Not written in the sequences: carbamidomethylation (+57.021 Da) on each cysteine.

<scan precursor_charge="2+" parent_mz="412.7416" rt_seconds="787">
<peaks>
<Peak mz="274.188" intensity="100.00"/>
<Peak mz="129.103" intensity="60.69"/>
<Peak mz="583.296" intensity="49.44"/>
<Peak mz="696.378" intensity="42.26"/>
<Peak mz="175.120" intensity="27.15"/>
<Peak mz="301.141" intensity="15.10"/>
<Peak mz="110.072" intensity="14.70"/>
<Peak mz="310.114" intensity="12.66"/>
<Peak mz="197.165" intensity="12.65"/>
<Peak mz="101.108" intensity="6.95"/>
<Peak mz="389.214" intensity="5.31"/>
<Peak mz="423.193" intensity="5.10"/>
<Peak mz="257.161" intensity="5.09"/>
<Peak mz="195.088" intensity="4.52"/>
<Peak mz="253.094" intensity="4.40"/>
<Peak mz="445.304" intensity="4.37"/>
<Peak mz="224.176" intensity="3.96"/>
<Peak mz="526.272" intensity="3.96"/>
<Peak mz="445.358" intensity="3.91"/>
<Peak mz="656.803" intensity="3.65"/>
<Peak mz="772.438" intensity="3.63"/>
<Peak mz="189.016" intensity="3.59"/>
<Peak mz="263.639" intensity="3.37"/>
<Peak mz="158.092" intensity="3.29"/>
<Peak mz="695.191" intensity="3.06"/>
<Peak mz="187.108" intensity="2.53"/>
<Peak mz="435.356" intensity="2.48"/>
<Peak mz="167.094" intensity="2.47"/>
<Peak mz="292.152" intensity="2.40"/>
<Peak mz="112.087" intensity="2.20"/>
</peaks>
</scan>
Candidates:
1. KLGHDVR, probability 99%
Modifications: none; Chemical formula: C35H61N13O10; Mass error: +2.7 ppm; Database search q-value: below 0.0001; Precursor neutral mass: 823.469 Da; Stretches of unproven order: none
Peak assignments: y2 (274.188), y5 (583.296), y6 (696.378), y1 (175.120), immonium H (110.072), internal GHD (310.114), a1 (101.108), y3 (389.214), y2-NH3 (257.161), internal GH (195.088), internal HD (253.094), b2-H2O (224.176), y4 (526.272), y4++ (263.639), y1-NH3 (158.092), internal GH-CO (167.094), y5++ (292.152), immonium R-NH3 (112.087)

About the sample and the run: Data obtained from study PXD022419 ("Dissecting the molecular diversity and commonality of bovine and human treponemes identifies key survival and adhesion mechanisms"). Recorded for this sample: material: cell pellet. The digestion used trypsin. Acquisition was done on Q Exactive.